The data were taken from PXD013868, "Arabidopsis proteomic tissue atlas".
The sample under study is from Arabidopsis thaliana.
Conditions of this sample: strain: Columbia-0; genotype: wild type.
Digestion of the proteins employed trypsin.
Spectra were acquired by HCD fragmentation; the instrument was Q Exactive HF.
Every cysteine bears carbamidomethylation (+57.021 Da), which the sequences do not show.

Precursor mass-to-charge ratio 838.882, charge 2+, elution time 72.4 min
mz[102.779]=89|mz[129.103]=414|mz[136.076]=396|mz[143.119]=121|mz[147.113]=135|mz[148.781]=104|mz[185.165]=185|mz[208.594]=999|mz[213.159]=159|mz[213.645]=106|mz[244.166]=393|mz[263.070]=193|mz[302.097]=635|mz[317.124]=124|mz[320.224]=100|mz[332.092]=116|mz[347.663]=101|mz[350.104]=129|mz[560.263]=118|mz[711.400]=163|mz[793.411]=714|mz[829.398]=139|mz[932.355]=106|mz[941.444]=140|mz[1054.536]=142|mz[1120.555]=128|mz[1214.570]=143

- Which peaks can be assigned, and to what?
  147.113,y1
244.166,y2
711.400,y7
941.444,y9
1054.536,y10
1214.570,y11
263.070,b2
350.104,b3
129.103,y1-H2O
332.092,b3-H2O

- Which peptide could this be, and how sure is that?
  M[Oxidation]DSLCLDDPAAEVPK
Chance of being right: 99%

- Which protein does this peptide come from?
  Ribonucleases P/MRP protein subunit POP1 (POP1, F4IL30), residues 448 to 462 (shared; other genes: 2).

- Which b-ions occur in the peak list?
  b2 and b3.

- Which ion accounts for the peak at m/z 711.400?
  m/z 711.400 is labelled y7, which refers to the last 7 residues (PAAEVPK), charge 1+.

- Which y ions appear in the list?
  y1, y2, y7, y9, y10 and y11.